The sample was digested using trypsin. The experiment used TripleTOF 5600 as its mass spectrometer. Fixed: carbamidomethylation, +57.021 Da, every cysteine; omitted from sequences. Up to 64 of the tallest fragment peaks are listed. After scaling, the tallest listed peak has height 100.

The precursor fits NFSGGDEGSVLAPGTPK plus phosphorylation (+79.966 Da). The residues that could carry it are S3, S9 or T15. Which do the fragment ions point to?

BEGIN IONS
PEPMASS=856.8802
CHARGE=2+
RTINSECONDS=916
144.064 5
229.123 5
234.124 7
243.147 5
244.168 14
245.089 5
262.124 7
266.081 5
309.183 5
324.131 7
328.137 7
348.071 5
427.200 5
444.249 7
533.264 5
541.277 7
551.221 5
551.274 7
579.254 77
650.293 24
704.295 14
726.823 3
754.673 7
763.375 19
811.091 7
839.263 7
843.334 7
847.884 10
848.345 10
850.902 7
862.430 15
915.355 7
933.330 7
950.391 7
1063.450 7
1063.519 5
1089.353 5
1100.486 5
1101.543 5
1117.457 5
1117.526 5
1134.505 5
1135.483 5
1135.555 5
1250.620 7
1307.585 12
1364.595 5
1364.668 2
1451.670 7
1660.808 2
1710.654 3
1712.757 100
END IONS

Result: site T15, NFSGGDEGSVLAPGT(+79.97)PK. It is T15, and not S9, that fits y5 at 579.254, y6 at 650.293 and y7 at 763.375. The fragment evidence, y5 at 579.254, y6 at 650.293 and y7 at 763.375, agrees with T15 but not with S3.

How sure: secure
Identified fragments:
* 234.124 = a2
* 244.168 = y2
* 245.089 = b2-NH3
* 262.124 = b2
* 579.254 = y5
* 650.293 = y6
* 763.375 = y7
* 847.884 = precursor-H2O^2
* 862.430 = y8
* 950.391 = b10
* 1063.450 = b11
* 1117.526 = y11-H2O
* 1134.505 = b12
* 1135.555 = y11
* 1307.585 = y13
* 1364.595 = y14
* 1451.670 = y15
* 1712.757 = precursor